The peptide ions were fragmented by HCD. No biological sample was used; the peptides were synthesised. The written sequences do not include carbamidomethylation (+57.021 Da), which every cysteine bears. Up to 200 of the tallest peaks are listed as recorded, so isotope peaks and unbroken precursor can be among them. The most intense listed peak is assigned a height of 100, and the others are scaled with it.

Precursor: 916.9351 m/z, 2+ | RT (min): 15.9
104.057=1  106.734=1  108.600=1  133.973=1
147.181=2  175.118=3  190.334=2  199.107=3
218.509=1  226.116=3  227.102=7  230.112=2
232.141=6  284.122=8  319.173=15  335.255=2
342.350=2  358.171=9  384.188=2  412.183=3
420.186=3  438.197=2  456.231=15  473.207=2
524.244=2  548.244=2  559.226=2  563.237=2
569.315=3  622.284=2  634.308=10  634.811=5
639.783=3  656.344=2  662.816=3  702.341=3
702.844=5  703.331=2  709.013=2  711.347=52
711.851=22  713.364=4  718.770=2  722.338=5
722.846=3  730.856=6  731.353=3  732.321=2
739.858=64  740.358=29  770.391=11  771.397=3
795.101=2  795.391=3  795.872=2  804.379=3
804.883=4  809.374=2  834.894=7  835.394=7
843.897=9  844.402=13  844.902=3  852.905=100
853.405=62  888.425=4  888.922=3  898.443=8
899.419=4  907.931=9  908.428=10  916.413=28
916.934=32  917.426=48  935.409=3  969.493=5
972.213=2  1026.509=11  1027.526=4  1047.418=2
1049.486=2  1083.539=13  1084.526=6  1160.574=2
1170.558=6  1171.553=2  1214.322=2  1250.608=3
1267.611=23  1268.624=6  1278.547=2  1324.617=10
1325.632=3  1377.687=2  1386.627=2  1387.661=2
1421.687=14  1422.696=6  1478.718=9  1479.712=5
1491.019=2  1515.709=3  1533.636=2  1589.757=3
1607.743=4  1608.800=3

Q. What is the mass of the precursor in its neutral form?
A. 1831.856 Da. Working: subtract the proton mass 1.00728 from the m/z, then multiply by 2.

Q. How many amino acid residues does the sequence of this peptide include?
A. It contains 21 residues.

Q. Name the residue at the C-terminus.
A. Residue: arginine (R).

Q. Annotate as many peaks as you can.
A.
| m/z | ion |
|---|---|
| 852.905 | y19^2+ |
| 739.858 | y17^2+ |
| 853.405 | y19^2+ isotope |
| 711.347 | y16^2+ |
| 916.934 | precursor^2+ |
| 740.358 | y17^2+ isotope |
| 1267.611 | y14 |
| 711.851 | y16^2+ isotope |
| 319.173 | y3 |
| 456.231 | y4 |
| 1421.687 | y16 |
| 1083.539 | y12 |
| 844.402 | y19-NH3^2+ |
| 770.391 | y8 |
| 1026.509 | y11 |
| 908.428 | precursor-H2O^2+ isotope |
| 1324.617 | y15 |
| 634.308 | y14^2+ |
| 1478.718 | y17 |
| 843.897 | y19-H2O^2+ |
| 907.931 | precursor-H2O^2+ |
| 284.122 | int(PEG) |
| 898.443 | y9 |
| 227.102 | int(PE) |
| 1268.624 | y14 isotope |
| 730.856 | y17-H2O^2+ |
| 1422.696 | y16 isotope |
| 232.141 | y2 |
| 1170.558 | y13 |
| 1479.712 | y17 isotope |
| 702.844 | y16-NH3^2+ |
| 969.493 | y10 |
| 634.811 | y14^2+ isotope |
| 888.425 | y20^2+ |
| 804.883 | y18^2+ isotope |
| 1607.743 | y18 |
| 713.364 | y7 |
| 888.922 | y20^2+ isotope |
| 226.116 | b3 |
| 844.902 | y19-NH3^2+ isotope |
| 804.379 | y18^2+ |
| 412.183 | b5 |
| 175.118 | y1 |
| 569.315 | y5 |
| 771.397 | y8 isotope |
| 662.816 | y15^2+ |
| 702.341 | y16-H2O^2+ |
| 199.107 | int(PE-CO) |
| 935.409 | b12 |
| 731.353 | y17-H2O^2+ isotope |
| 1589.757 | y18-H2O |
| 384.188 | a5 |
| 438.197 | int(PEGPG) |
| 656.344 | y6 |
| 548.244 | b7-H2O |
| 1171.553 | y13 isotope |
| 732.321 | b9-H2O |
| 795.872 | y18-NH3^2+ |

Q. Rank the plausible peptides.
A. GAPEGPGPSGGAQGGSIHSGR, confident, 99%

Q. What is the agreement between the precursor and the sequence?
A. With a calculated m/z of 916.9353, the error comes to -0.3 ppm.